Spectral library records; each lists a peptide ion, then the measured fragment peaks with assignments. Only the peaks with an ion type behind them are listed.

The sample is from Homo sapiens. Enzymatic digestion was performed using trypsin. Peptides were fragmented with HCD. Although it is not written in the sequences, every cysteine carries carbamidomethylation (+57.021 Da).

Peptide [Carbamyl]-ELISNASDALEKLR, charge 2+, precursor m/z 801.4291
-----
• (145.060, 9) "a1"
• (173.056, 100) "b1"
• (175.119, 20) "y1"
• (199.181, 6) "LI-CO internal"
• (201.123, 2) "IS internal"
• (227.176, 4) "LI internal"
• (243.133, 3) "LE internal"
• (258.144, 12) "a2"
• (286.139, 83) "b2"
• (371.230, 3) "a3"
• (399.224, 6) "b3"
• (416.297, 9) "y3"
• (545.343, 3) "y4"
• (602.324, 4) "y11(2+)"
• (658.422, 3) "y5"
• (658.860, 3) "y12(2+)"
• (729.462, 25) "y6"
• (792.915, 4) "precursor-NH3(2+)"
• (844.487, 5) "y7"
• (931.518, 19) "y8"
• (1002.558, 16) "y9"
• (1116.608, 18) "y10"
• (1186.607, 12) "y11-NH3"
• (1203.631, 66) "y11"
• (1316.716, 4) "y12"
-----
Match probability: 99%

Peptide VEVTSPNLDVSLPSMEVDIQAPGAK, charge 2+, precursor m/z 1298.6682
-----
• (129.103, 5) "y1-H2O"
• (147.114, 11) "y1"
• (201.124, 12) "a2"
• (212.104, 14) "PN internal"
• (229.118, 22) "b2"
• (242.152, 24) "IQ internal"
• (313.189, 24) "IQA internal"
• (325.188, 11) "PNL internal"
• (328.188, 11) "b3"
• (372.227, 55) "y4"
• (440.217, 27) "PNLD internal"
• (443.262, 16) "y5"
• (498.257, 15) "b5-H2O"
• (539.286, 14) "PNLDV internal"
• (571.321, 16) "y6"
• (626.316, 12) "PNLDVS internal"
• (684.402, 9) "y7"
• (727.368, 9) "b7"
• (799.426, 11) "y8"
• (840.441, 5) "b8"
• (898.503, 5) "y9"
• (955.478, 5) "b9"
• (1041.036, 13) "y20(2+)"
• (1041.532, 23) "y20(2+) iso1"
• (1236.644, 10) "b12-H2O"
• (1342.674, 100) "y13"
• (1455.739, 14) "y14"
• (1542.786, 37) "y15"
• (1641.846, 10) "y16"
• (1756.877, 18) "y17"
• (2081.029, 16) "y20"
-----
Match probability: 99%